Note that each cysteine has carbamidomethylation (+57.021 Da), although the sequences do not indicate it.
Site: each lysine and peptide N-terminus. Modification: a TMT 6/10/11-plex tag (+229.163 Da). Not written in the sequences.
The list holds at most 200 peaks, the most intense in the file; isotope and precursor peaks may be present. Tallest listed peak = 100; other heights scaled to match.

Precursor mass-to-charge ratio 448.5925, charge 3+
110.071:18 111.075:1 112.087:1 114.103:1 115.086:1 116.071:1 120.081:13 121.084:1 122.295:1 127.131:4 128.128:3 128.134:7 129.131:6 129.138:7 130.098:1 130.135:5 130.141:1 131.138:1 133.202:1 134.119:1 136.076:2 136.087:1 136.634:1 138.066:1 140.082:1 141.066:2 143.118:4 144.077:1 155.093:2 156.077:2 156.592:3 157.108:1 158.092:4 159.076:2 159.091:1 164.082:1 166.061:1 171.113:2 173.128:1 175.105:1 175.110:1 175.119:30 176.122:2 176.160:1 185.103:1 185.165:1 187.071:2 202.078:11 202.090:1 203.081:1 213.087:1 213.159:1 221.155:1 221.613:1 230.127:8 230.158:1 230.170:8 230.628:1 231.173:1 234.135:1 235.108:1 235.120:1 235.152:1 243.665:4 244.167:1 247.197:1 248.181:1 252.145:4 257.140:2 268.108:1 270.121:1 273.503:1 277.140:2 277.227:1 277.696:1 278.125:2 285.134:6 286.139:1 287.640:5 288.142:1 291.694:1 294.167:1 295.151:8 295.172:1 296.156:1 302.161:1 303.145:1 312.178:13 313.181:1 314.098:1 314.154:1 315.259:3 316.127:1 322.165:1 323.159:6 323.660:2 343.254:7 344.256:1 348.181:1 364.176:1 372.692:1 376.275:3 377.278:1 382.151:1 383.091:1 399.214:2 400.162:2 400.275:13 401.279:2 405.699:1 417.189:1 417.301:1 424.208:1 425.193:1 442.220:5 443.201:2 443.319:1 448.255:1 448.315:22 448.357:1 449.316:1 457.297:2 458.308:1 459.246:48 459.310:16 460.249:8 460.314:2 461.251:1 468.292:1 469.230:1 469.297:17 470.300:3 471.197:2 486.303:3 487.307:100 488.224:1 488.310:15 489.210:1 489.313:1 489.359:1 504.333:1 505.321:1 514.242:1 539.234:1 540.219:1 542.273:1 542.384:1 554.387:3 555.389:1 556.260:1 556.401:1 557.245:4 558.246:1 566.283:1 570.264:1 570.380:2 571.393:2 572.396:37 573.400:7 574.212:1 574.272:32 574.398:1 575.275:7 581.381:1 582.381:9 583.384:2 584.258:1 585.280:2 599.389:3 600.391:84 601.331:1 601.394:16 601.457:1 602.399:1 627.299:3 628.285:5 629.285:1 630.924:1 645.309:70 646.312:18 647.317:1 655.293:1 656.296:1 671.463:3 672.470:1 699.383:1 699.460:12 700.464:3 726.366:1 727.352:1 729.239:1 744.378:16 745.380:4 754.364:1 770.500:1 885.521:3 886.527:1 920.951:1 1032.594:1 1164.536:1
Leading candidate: IGSLVADFHR (confidence 0.99)
Modified residues: only the fixed ones
Monoisotopic mass: 1342.7560 Da
Precursor mass error: -0.3 ppm
Share of listed intensity explained: 86%
Bond coverage: 9 of 9
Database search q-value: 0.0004
Observed mass: 1342.756 Da
Termini: one end was not made by the enzyme
Annotation:
487.307 → b3
600.391 → b4
645.309 → y5
459.246 → y3
572.396 → a4
574.272 → y4
175.119 → y1
646.312 → y5 13C
110.071 → Imm-H
469.297 → b3-H2O
601.394 → b4 13C
459.310 → a3
744.378 → y6
488.310 → b3 13C
400.275 → b2
120.081 → Imm-F
312.178 → y2
699.460 → b5
582.381 → b4-H2O
230.127 → y3²⁺
230.170 → cleaved tag
460.249 → y3 13C
295.151 → y2-NH3
573.400 → a4 13C
343.254 → b1
128.134 → reporter ion
575.275 → y4 13C
129.138 → reporter ion
323.159 → y5²⁺
129.131 → reporter ion
285.134 → FH internal
442.220 → y3-NH3
628.285 → y5-NH3
287.640 → y4²⁺
130.135 → reporter ion
557.245 → y4-NH3
745.380 → y6 13C
127.131 → reporter ion
158.092 → y1-NH3
143.118 → VA-CO internal
885.521 → b7
671.463 → a5
128.128 → reporter ion
700.464 → b5 13C
315.259 → a1
470.300 → b3-H2O 13C
627.299 → y5-H2O
156.592 → y2²⁺
171.113 → VA internal
471.197 → ADFH internal
583.384 → b4-H2O 13C
400.162 → DFH internal
460.314 → a3 13C
187.071 → AD internal
323.660 → y5²⁺ 13C
257.140 → FH-CO internal
176.122 → y1 13C
401.279 → b2 13C
159.076 → AD-CO internal
629.285 → y5-NH3 13C
286.139 → VAD internal
157.108 → y1-H2O
647.317 → y5 13C2
112.087 → Imm-R-NH3
288.142 → y4²⁺ 13C
294.167 → y2-H2O
121.084 → Imm-F 13C
886.527 → b7 13C
727.352 → y6-NH3
672.470 → a5 13C
602.399 → b4 13C2
770.500 → b6
185.165 → LV-CO internal
314.154 → y5-H2O²⁺
556.260 → y4-H2O
558.246 → y4-NH3 13C
489.313 → b3 13C2
313.181 → y2 13C
231.173 → cleaved tag 13C
372.692 → y6²⁺
574.398 → a4 13C2
111.075 → Imm-H 13C
296.156 → y2-NH3 13C
344.256 → b1 13C
221.613 → y3-NH3²⁺
726.366 → y6-H2O
130.141 → reporter ion
461.251 → y3 13C2
230.628 → y3²⁺ 13C
295.172 → y2-H2O 13C
213.159 → LV internal
364.176 → y6-NH3²⁺
1032.594 → b8
131.138 → reporter ion

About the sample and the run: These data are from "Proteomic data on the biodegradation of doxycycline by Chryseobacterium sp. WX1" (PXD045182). Biological source: Chryseobacterium sp. P567. Sample conditions: strain: WX1; material: cells; time: 24 h; medium: doxycycline degradation medium. Protease for the digest: trypsin. Note that the data were acquired on Orbitrap Exploris 480 with HCD fragmentation.